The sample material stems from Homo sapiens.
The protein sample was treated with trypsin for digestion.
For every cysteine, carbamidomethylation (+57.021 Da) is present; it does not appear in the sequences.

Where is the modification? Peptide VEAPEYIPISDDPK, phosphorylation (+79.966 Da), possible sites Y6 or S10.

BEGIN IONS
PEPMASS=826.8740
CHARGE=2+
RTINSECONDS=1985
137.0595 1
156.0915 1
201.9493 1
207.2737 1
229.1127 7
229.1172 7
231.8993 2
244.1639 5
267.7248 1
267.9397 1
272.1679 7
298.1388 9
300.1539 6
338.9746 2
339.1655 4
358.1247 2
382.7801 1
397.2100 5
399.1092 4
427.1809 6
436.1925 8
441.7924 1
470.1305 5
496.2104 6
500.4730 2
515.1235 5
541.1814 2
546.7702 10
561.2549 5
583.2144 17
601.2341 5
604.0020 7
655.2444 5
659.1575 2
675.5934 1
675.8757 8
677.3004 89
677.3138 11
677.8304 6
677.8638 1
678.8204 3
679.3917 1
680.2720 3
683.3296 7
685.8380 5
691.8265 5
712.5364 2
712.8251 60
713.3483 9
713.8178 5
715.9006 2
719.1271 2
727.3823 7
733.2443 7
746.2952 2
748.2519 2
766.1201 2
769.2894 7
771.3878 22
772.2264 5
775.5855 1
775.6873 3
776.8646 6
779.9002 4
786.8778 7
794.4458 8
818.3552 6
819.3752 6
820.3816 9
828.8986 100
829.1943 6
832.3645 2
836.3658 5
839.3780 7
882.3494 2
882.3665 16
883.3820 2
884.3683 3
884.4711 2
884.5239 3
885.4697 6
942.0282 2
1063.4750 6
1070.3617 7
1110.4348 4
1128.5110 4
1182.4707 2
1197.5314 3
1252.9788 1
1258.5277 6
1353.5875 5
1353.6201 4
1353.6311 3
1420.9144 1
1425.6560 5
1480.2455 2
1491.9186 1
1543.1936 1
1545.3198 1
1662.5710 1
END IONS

The modification is placed on Y6, which gives VEAPEY[Phospho]IPISDDPK. On the basis of b_6 at 769.2894, y_7 at 771.3878 and b_7 at 882.3665, the site that fits is Y6, not S10.

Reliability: high, 99%
Peak annotations:
229.1172: b_2
244.1639: y_2
298.1388: int EAP
300.1539: b_3
397.2100: b_4
427.1809: int EAPE
470.1305: int PEY[Phospho]
561.2549: y_5
583.2144: int PEY[Phospho]I
677.3004: y_11^2
680.2720: int PEY[Phospho]IP
712.8251: y_12^2
769.2894: b_6
771.3878: y_7
818.3552: p-NH3^2
882.3665: b_7
884.4711: y_8
1353.5875: y_11